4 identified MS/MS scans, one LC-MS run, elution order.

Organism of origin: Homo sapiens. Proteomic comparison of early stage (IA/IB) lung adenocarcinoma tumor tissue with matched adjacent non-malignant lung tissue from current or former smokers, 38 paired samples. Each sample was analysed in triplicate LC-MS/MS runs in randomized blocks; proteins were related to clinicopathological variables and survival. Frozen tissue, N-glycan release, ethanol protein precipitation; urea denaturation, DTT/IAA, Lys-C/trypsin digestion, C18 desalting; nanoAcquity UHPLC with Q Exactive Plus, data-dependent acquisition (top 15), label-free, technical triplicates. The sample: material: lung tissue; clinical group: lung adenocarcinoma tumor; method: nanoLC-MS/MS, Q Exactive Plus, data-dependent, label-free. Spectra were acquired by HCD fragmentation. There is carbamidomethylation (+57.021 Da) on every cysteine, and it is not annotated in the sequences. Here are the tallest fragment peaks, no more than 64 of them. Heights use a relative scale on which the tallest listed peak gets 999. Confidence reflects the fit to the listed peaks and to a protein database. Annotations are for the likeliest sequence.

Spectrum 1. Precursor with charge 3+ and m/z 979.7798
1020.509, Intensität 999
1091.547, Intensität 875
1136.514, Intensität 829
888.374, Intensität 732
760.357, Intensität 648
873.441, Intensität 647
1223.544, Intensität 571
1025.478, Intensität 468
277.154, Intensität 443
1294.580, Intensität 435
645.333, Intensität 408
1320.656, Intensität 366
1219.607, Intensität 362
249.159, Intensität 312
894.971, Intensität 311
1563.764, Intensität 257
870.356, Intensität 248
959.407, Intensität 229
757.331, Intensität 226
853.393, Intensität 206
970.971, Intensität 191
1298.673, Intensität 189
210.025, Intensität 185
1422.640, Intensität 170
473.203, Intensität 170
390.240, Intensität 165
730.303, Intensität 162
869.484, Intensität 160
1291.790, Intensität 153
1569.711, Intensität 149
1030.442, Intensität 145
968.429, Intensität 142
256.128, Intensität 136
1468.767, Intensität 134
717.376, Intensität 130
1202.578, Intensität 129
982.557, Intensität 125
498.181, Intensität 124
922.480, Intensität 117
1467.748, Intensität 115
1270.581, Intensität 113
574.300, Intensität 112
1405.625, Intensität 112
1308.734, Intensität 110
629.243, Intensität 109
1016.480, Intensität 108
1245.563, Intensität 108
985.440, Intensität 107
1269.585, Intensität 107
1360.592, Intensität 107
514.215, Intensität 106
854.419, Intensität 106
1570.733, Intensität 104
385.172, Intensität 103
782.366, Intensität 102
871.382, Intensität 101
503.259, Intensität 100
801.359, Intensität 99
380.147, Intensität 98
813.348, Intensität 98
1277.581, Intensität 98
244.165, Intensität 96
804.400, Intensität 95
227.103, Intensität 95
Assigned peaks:
256.128,b3
385.172,b4
473.203,int(PPYD)
503.259,y4
514.215,b5
574.300,y5
629.243,b6
645.333,y6
730.303,int(PPYDEQ)
757.331,b7
760.357,y7
870.356,b8-H2O
873.441,y8
888.374,b8
959.407,b17++
968.429,y17-NH3++
985.440,b9
1016.480,y18-H2O++
1020.509,y9
1025.478,y18++
1091.547,y10
1202.578,y11-NH3
1219.607,y11
1245.563,b11
1320.656,y12
1360.592,b12
Matches: {"SPAEEDKMPPYDEQTQAFIDAAQEAR": "99%"}
Precursor mass error: +1.4 ppm
Neutral mass: 2936.318 Da

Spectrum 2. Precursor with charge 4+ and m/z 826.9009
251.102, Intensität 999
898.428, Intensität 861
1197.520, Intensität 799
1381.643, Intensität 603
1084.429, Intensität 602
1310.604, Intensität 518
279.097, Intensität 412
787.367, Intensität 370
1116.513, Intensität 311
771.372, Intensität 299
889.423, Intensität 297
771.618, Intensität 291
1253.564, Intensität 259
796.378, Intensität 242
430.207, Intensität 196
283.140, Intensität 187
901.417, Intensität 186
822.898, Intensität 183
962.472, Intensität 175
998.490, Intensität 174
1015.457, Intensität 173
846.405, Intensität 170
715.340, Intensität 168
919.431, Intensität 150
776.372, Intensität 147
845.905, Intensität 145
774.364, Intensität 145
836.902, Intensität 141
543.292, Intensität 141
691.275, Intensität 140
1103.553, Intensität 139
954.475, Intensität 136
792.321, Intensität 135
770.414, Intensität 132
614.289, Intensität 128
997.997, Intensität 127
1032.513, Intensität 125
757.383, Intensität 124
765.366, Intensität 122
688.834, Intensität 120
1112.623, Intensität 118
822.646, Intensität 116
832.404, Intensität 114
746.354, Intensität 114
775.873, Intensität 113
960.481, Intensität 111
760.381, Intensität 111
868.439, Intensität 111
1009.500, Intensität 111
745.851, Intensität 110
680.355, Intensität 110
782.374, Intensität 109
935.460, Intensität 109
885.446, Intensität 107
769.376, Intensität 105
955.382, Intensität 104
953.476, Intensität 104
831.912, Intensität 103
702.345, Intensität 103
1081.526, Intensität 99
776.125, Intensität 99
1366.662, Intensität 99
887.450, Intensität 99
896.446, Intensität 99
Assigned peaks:
251.102,a2
279.097,b2
283.140,int(PGQ)
430.207,int(PGQF)
543.292,int(PGQFI)
614.289,y7
680.355,int(PGQFIH)
691.275,b6
715.340,y8
746.354,b13-H2O++
757.383,y28++++
792.321,b7
822.646,precursor-NH3++++
822.898,precursor-NH3++++ isotope
832.404,b15++
887.450,b16-H2O++
889.423,y17-H2O++
896.446,b16++
898.428,y17++
901.417,y9
953.476,y18-H2O++
955.382,b8
960.481,y27+++
962.472,y18++
997.997,y19++
998.490,y19++ isotope
1009.500,y28+++
1015.457,y10
1084.429,b9
1116.513,y11
1197.520,b10
1253.564,y12
1310.604,b11
1366.662,y13
1381.643,b12
Matches: {"DYFGAHTYELLAKPGQFIHTNWTGHGGTVS": "99%"}
Precursor mass error: +0.2 ppm
Neutral mass: 3303.574 Da

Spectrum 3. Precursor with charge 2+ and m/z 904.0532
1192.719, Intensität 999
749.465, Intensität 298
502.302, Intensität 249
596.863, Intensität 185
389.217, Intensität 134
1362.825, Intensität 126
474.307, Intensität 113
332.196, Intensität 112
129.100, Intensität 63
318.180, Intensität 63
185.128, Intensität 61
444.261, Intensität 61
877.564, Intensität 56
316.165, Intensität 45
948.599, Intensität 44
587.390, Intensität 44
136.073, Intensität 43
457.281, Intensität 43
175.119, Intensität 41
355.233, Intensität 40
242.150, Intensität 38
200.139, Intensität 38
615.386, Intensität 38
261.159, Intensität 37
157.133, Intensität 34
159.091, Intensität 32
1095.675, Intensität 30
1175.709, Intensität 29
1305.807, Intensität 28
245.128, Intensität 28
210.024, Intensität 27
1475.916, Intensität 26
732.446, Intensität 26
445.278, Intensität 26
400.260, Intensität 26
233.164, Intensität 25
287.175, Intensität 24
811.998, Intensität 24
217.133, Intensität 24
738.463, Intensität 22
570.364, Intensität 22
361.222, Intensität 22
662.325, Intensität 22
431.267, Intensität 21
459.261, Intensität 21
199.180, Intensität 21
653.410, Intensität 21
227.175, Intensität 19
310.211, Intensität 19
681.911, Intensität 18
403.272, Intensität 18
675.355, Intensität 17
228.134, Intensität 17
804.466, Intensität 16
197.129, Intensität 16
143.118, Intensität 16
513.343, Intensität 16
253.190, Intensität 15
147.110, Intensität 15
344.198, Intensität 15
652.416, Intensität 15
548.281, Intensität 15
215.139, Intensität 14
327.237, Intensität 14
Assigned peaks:
157.133,a2
175.119,y1
185.128,b2
200.139,int(AK)
217.133,int(PF-CO)
233.164,int(IF-CO)
245.128,int(PF)
261.159,int(IF)
316.165,int(PFA)
318.180,int(FLG)
332.196,b3
431.267,int(IFLG)
444.261,int(PFAK)
445.278,b4
474.307,a5
502.302,b5
587.390,a6
596.863,y11++
615.386,b6
652.416,y6
653.410,y12++
681.911,y13++
732.446,y7-NH3
738.463,y14++
749.465,y7
811.998,y15++
877.564,y8
948.599,y9
1095.675,y10
1175.709,y11-NH3
1192.719,y11
1305.807,y12
1362.825,y13
1475.916,y14
Matches: {"AIFLGIPFAKPPLGPLR": "99%"}
Precursor mass error: -0.1 ppm
Neutral mass: 1806.092 Da

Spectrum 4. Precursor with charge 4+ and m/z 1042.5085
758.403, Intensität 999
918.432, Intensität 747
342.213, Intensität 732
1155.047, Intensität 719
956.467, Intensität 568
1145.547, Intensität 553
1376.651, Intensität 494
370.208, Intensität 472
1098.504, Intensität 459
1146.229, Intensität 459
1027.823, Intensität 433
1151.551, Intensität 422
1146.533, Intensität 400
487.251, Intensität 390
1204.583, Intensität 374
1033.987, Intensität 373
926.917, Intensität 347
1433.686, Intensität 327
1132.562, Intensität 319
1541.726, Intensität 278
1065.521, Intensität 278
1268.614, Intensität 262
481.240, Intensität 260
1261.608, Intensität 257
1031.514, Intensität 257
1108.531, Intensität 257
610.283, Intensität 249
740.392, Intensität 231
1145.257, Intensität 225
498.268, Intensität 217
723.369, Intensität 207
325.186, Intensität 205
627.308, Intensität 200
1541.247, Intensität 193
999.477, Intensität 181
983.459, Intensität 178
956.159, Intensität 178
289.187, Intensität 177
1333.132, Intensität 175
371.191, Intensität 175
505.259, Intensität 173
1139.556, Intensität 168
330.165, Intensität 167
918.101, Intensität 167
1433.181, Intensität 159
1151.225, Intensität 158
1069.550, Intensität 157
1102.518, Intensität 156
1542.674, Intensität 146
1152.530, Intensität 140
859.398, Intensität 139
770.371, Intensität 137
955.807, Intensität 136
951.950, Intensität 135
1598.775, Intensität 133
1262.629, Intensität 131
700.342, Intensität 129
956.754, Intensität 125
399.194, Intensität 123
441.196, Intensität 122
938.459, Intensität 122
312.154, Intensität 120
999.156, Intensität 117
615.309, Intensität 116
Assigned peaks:
289.187,y3
312.154,int(ELS-H2O)
330.165,int(ELS)
370.208,int(VGNV)
371.191,y8-NH3++
481.240,int(ETLH)
487.251,b8++
505.259,y5
740.392,y8-H2O
758.403,y8
770.371,y21+++
918.101,y25+++
918.432,y9
926.917,y17++
955.807,y26+++
956.467,b8-NH3
983.459,y18++
1027.823,y28+++
1031.514,y10
1033.987,y19++
1065.521,y29+++
1069.550,b9-NH3
1098.504,y20++
1108.531,y30+++
1132.562,y11
1146.533,y21-NH3++
1151.225,y31+++
1151.551,y31+++ isotope
1155.047,y21++
1204.583,y22++
1261.608,y12
1268.614,y23++
1333.132,y24++
1376.651,y25++
1433.181,y26++
1433.686,y26++ isotope
1541.247,y28++
Matches: {"[Carbamyl]-FRVGNVQELSELSEQVLETLHDAMHETLCPGVTDAAK": "99%"}
Precursor mass error: +0.0 ppm
Neutral mass: 4166.005 Da